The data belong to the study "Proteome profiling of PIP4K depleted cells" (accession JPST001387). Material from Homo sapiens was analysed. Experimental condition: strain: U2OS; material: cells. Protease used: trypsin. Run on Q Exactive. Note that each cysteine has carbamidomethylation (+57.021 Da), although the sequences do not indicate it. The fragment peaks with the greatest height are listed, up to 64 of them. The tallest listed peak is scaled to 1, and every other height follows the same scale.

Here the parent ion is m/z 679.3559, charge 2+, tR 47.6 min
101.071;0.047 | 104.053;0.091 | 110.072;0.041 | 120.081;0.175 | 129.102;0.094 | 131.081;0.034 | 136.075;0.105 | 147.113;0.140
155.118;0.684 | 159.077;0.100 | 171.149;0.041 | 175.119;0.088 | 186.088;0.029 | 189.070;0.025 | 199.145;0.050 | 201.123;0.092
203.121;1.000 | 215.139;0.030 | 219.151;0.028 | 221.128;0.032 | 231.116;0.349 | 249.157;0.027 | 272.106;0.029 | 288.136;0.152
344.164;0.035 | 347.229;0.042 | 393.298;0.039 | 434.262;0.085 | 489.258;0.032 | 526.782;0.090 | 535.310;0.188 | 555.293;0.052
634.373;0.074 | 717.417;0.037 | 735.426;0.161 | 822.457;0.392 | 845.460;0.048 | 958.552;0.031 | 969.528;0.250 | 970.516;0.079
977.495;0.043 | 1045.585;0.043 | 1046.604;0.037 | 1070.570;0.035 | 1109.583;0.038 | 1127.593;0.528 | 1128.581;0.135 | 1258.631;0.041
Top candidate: VMGTFSTVTSTVK (confidence 99%)
Modifications: none | Calculated mass: 1356.6959 Da | Mass error: +1.0 ppm | Bonds covered: 11 of 12 | From protein: Signal recognition particle receptor subunit alpha (SRPRA, P08240) | Location: 374-386
Interpreted peaks:
101.071;0.047 unassigned | 104.053;0.091 immonium M | 110.072;0.041 unassigned | 120.081;0.175 immonium F | 129.102;0.094 y1-18 | 131.081;0.034 int(GT-28) | 136.075;0.105 unassigned | 147.113;0.140 y1
155.118;0.684 unassigned | 159.077;0.100 int(GT) | 171.149;0.041 unassigned | 175.119;0.088 unassigned | 186.088;0.029 unassigned | 189.070;0.025 int(MG) | 199.145;0.050 unassigned | 201.123;0.092 int(TV)
203.121;1.000 a2 | 215.139;0.030 unassigned | 219.151;0.028 unassigned | 221.128;0.032 unassigned | 231.116;0.349 b2 | 249.157;0.027 unassigned | 272.106;0.029 unassigned | 288.136;0.152 b3
344.164;0.035 unassigned | 347.229;0.042 y3 | 393.298;0.039 unassigned | 434.262;0.085 y4 | 489.258;0.032 unassigned | 526.782;0.090 y10-18(2+) | 535.310;0.188 y5 | 555.293;0.052 y11-18(2+)
634.373;0.074 y6 | 717.417;0.037 y7-18 | 735.426;0.161 y7 | 822.457;0.392 y8 | 845.460;0.048 unassigned | 958.552;0.031 unassigned | 969.528;0.250 y9 | 970.516;0.079 unassigned
977.495;0.043 unassigned | 1045.585;0.043 unassigned | 1046.604;0.037 unassigned | 1070.570;0.035 y10 | 1109.583;0.038 y11-18 | 1127.593;0.528 y11 | 1128.581;0.135 unassigned | 1258.631;0.041 y12